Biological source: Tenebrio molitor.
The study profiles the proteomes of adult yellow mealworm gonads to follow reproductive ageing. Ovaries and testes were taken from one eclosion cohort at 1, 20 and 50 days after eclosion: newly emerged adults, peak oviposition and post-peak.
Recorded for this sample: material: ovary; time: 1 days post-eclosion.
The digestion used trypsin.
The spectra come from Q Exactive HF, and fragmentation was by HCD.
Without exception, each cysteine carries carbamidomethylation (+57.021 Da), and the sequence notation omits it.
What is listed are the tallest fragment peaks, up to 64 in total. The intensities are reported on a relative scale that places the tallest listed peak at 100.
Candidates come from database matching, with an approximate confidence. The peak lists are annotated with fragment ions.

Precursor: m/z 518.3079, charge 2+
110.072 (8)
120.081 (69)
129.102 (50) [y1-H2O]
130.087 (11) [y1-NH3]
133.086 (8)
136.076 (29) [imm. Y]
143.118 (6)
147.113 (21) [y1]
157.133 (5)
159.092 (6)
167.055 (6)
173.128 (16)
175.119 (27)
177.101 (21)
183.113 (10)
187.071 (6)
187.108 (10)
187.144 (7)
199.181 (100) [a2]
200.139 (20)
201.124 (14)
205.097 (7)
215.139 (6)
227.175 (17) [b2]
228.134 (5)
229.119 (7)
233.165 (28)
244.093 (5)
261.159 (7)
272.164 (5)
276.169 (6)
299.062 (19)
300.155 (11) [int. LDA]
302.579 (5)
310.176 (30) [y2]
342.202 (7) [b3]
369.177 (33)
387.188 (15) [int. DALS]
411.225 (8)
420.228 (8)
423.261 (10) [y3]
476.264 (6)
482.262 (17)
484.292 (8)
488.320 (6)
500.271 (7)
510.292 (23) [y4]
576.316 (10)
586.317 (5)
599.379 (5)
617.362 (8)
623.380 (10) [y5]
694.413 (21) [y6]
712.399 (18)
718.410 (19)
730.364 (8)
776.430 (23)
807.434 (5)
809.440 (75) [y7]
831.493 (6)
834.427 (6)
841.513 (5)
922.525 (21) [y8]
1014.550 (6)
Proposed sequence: LLDALSLYK
Est. probability: 99%
Runners-up: none
Elemental formula: C49H82N10O14
Theoretical neutral mass: 1034.6012 Da
Cleavages seen: 8 of 8
Residues whose order the peaks leave open: none